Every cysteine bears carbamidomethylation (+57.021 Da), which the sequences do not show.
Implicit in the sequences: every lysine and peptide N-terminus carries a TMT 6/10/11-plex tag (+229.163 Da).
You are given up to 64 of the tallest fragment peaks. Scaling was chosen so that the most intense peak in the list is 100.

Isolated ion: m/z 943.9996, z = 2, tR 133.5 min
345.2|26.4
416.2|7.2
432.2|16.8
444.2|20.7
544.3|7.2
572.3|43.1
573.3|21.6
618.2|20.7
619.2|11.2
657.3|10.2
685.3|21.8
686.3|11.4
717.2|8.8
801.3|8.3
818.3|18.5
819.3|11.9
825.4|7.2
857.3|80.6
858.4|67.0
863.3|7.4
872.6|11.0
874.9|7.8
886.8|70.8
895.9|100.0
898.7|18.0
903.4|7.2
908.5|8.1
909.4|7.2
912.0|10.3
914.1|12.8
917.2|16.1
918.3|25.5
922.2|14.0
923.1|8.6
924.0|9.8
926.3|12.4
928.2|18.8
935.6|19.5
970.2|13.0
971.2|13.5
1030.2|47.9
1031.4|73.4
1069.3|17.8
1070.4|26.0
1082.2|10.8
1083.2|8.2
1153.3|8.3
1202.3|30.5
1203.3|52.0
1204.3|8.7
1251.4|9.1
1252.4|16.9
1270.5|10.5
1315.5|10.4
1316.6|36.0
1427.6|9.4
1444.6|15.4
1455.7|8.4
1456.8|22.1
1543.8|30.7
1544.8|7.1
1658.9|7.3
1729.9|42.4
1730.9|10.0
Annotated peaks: 432.2 (y3), 618.2 (y5), 717.2 (y6), 818.3 (y7), 917.2 (y8), 1030.2 (y9), 1202.3 (y11), 1315.5 (y12), 345.2 (b1), 444.2 (b2), 572.3 (b3), 685.3 (b4), 857.3 (b6), 970.2 (b7), 1069.3 (b8), 1455.7 (b12), 886.8 (b14++), 801.3 (y7-NH3), 1252.4 (b10-NH3), 416.2 (a2), 544.3 (a3), 657.3 (a4), 619.2 (y5 isotope), 686.3 (b4 isotope), 819.3 (y7 isotope)
Shortlist:
1. DVQIGDIVTVGECRP 99%
Molecular formula: C77[13C]4H136N21[15N]O27S; Bond coverage: 11 of 14; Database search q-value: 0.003; From protein: Small ribosomal subunit protein uS17 (RPS11, P62280); Position in protein: 119-133; Protein's organism: Homo sapiens; Precursor neutral mass: 1885.985 Da; Termini: one end was not made by the enzyme; Residues the ladder does not order: G5-D6, G11-E12, C13-R14

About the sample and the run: Organism of origin: Homo sapiens. Recorded for this sample: run type: fraction series; material: hiPSC-derived pancreatic endocrine cells and adult pancreatic islets (mixed in TMT pool); extract: basic pH reversed-phase peptide fraction. Protein digestion was performed with trypsin. Fragment spectra were generated by CID and measured on Orbitrap Fusion. MS2 resolution: low (0.5 m/z tolerance).